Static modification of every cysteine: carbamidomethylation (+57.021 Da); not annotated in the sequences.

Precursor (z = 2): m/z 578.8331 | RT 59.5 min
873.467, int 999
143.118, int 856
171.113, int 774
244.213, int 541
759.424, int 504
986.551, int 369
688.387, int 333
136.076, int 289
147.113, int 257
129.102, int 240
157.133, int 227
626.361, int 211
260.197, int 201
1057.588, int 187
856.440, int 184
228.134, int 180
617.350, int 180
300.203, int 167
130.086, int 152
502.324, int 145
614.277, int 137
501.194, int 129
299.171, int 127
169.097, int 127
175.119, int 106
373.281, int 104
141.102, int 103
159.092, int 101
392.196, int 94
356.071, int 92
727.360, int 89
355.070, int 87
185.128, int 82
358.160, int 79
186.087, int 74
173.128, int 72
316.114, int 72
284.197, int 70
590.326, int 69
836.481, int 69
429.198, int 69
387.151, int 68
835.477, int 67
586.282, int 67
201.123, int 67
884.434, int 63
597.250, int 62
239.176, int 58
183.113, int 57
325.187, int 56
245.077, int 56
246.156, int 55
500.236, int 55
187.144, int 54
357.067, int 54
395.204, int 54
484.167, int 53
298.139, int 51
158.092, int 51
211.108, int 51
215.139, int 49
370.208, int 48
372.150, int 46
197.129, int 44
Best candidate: VAINAADEILK (confident, 99%)
PTMs: none
Error: +1.5 ppm
Matched intensity: 66%
Backbone bonds with an ion: 10 of 10
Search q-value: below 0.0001
Protein match: Adhesin 112 (EhADH112) (EHI_181220, A0A8U0WNY2)
Species: Entamoeba histolytica
Measured neutral mass: 1155.652 Da
Stretches of unproven order: none
Assigned peaks: 147.113 (y1 +K), 260.197 (y2 +L), 373.281 (y3 +I), 502.324 (y4 +E), 617.350 (y5 +D), 688.387 (y6 +A), 759.424 (y7 +A), 873.467 (y8 +N), 986.551 (y9 +I), 1057.588 (y10 +A), 171.113 (b2 +VA), 284.197 (b3 +I), 129.102 (y1-H2O), 130.086 (y1-NH3), 856.440 (y8-NH3), 143.118 (a2), 157.133 (internal AI-CO), 158.092 (internal NA-CO), 185.128 (internal AI), 186.087 (internal NA), 228.134 (internal IN), 245.077 (internal DE), 299.171 (internal AIN), 316.114 (internal ADE), 358.160 (internal DEI), 370.208 (internal AINA), 372.150 (internal NAAD), 387.151 (internal AADE), 429.198 (internal ADEI)

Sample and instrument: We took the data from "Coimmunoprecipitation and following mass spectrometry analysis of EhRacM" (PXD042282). The biological material was derived from Entamoeba histolytica HM-1:IMSS. The sample: strain: HM-1:IMSS; material: trophozoites; genotype: HA-EhRacM overexpression; treatment: DSP crosslinking; medium: BIS medium; extract: anti-HA co-immunoprecipitation eluate. Cleaved with trypsin. The instrument used was Orbitrap Fusion Lumos.